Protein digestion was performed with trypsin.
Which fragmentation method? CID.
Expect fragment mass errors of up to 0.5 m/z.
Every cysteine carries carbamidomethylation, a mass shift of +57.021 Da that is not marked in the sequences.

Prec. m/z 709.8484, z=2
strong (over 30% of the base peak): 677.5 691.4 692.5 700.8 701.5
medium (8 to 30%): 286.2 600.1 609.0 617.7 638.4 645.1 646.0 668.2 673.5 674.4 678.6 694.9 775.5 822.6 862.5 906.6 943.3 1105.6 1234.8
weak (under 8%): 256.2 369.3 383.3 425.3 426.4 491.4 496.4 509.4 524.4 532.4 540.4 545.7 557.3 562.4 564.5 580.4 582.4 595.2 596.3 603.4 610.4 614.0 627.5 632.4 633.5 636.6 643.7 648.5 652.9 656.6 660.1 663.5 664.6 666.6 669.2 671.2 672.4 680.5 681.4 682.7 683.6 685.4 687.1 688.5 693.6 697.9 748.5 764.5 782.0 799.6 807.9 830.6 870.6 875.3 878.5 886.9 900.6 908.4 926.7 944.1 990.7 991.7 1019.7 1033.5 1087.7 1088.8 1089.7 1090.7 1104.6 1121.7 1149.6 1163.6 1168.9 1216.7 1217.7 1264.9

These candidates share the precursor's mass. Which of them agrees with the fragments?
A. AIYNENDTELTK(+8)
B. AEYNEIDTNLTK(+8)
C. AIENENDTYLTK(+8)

Candidate C: AIENENDTYLTK(+8).

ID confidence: 0.99
Peak identities:
mz,ion
256.2,y(2)
369.3,y(3)
532.4,y(4)
633.5,y(5)
748.5,y(6)
862.5,y(7)
991.7,y(8)
1105.6,y(9)
1234.8,y(10)
617.7,y(10) 2+
557.3,b(5)
1163.6,b(10)
1216.7,y(10)-H2O
609.0,y(10)-H2O 2+
540.4,b(5)-NH3
1033.5,b(9)-NH3
286.2,a(3)
700.8,precursor-H2O 2+